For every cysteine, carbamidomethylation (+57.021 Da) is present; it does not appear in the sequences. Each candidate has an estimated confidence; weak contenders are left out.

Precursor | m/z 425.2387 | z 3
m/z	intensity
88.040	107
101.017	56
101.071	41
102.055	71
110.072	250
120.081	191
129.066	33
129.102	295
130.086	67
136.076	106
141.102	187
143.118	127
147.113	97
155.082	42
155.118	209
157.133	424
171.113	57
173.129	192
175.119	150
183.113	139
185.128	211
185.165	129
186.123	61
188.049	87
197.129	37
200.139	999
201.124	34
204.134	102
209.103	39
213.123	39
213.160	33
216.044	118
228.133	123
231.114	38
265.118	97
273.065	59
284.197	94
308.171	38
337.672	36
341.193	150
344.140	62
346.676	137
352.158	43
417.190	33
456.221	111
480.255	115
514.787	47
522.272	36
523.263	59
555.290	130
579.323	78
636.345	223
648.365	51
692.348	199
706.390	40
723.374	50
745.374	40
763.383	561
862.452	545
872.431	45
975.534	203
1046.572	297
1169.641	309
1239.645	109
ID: NIAIVAHVDHGK (prob. 99%)
Modifications: none
Molecular formula: C56H92N18O16
Error: +0.3 ppm
Bonds covered: 10 of 11
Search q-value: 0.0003
Neutral mass: 1272.694 Da
Matched peaks:
* 200.139 = a2
* 763.383 = y7
* 862.452 = y8
* 157.133 = int IA-CO
* 1046.572 = y10
* 129.102 = y1-H2O
* 110.072 = imm(H)
* 185.128 = int IA
* 975.534 = y9
* 692.348 = y6
* 341.193 = y3
* 346.676 = y6 2+
* 555.290 = y5
* 185.165 = int IV-CO
* 143.118 = int VA-CO
* 228.133 = b2
* 456.221 = y4
* 88.040 = imm(D)
* 204.134 = y2
* 147.113 = y1
* 284.197 = int AIV
* 130.086 = y1-NH3
* 186.123 = y2-H2O
* 171.113 = int VA
* 514.787 = y10-H2O 2+
* 745.374 = y7-H2O
* 209.103 = int AH
* 308.171 = int VAH
* 337.672 = y6-H2O 2+
* 213.160 = int IV

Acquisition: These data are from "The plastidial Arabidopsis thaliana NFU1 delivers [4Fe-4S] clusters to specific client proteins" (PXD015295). The sample was prepared from Arabidopsis thaliana. Conditions of this sample: material: seedlings; time: 14 days; extract: anti-GFP co-immunoprecipitate. Digestion protease: trypsin. Spectrometer: Q Exactive. Fragments with a clear isotope pattern were recalculated as singly charged ions.